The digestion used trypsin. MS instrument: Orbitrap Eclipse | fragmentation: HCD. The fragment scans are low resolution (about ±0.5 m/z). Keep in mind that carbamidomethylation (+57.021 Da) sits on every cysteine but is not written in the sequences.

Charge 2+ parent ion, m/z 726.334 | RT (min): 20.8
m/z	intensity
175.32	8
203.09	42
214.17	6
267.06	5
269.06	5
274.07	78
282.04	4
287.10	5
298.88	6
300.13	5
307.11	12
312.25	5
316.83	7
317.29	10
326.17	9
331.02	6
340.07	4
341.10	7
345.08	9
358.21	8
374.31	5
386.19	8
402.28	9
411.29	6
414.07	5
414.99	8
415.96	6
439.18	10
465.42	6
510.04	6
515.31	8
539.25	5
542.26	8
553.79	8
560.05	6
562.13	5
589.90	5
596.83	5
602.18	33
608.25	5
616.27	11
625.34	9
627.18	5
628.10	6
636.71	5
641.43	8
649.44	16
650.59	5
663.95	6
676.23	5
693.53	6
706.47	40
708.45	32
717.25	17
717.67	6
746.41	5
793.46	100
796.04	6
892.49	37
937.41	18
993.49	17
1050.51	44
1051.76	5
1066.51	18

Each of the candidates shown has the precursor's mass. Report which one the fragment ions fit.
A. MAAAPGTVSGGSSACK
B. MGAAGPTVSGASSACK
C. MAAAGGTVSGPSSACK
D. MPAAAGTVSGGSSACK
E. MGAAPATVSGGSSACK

Answer: C

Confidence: confident, 99%
Marked peaks: 203.09 b2+, 274.07 b3+, 307.11 y2+, 317.29 a4+, 345.08 b4+, 374.31 a5+, 402.28 b5+, 465.42 y4+, 542.26 b7-H2O+, 589.90 y13++, 616.27 y14-H2O++, 625.34 y14++, 641.43 b8-H2O+, 649.44 y6+, 650.59 y6+ isotope, 706.47 y7+, 717.25 precursor-H2O++, 746.41 b9+, 793.46 y8+, 892.49 y9+, 993.49 y10+, 1050.51 y11+